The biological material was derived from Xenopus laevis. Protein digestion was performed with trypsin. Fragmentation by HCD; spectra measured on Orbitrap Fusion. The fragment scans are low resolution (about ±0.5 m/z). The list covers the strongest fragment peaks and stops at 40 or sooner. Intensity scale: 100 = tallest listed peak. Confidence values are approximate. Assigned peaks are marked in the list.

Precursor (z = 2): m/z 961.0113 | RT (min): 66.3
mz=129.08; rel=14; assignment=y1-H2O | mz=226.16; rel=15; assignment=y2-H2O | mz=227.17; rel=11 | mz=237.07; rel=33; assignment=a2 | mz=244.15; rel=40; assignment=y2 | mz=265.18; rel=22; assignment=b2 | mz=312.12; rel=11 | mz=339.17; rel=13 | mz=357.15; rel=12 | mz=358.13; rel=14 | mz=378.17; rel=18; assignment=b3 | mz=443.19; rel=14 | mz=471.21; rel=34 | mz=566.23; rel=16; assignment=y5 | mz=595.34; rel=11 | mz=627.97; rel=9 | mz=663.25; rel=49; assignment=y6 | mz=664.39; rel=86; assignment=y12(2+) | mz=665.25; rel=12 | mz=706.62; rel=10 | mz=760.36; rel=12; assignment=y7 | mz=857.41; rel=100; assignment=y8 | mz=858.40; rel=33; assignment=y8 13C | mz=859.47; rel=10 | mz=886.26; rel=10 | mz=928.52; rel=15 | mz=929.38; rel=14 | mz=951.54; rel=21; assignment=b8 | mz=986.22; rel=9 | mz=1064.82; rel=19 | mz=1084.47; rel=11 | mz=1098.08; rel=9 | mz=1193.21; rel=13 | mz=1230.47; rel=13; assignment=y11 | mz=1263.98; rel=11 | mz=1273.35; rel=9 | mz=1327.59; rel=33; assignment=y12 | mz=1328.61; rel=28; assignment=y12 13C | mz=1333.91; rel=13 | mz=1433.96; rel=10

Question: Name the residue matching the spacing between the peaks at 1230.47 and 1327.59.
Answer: The two peaks differ by 97.12; this matches proline (P), residue mass 97.05.

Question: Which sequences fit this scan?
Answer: TYITDPPYIPPPPPQPK
Certainty: 0.99